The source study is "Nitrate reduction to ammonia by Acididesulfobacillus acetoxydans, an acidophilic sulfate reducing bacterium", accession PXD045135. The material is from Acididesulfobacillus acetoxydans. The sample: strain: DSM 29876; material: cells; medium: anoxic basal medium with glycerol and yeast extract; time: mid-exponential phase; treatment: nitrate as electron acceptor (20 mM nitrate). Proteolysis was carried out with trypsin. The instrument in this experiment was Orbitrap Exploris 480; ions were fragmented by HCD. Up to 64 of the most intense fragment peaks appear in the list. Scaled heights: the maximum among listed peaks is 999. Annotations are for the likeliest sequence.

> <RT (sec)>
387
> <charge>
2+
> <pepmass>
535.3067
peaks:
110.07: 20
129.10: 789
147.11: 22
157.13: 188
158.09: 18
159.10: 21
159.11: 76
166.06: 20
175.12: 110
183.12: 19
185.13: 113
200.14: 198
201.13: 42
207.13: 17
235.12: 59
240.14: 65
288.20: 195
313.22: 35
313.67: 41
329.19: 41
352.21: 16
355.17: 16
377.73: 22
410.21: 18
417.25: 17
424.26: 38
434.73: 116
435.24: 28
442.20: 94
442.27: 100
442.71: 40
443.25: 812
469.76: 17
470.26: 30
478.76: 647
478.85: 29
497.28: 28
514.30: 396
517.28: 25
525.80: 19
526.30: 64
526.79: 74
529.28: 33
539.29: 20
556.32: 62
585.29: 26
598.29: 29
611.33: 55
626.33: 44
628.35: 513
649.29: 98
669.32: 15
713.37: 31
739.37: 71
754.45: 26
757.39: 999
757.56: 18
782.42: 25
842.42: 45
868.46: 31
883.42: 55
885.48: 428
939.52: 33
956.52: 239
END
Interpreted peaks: y1 +R (175.12), y2 +L (288.20), y3 +E (417.25), y4 +P (514.30), y5 +N (628.35), y6 +E (757.39), y7 +K (885.48), y7 2+ (443.25), y8 +A (956.52), y8 2+ (478.76), b2 +IA (185.13), b3 +K (313.22), b4 +E (442.27), b5 +N (556.32), y1-NH3 (158.09), y4-NH3 (497.28), y6-H2O (739.37), y7-NH3 (868.46), y7-NH3 2+ (434.73), y8-H2O 2+ (469.76), y8-NH3 2+ (470.26), b4-H2O (424.26), a2 (157.13), p-H2O 2+ (526.30), p-NH3 2+ (526.79), internal AK (200.14), internal AKE (329.19)
Putative peptide: IAKENPELR (secure, 99%)
Molecular formula: C46H80N14O15
Share of listed intensity explained: 73%
Bonds covered: 8 of 8
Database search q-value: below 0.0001
Species: Acididesulfobacillus acetoxydans
Precursor neutral mass: 1068.599 Da
Stretches of unproven order: none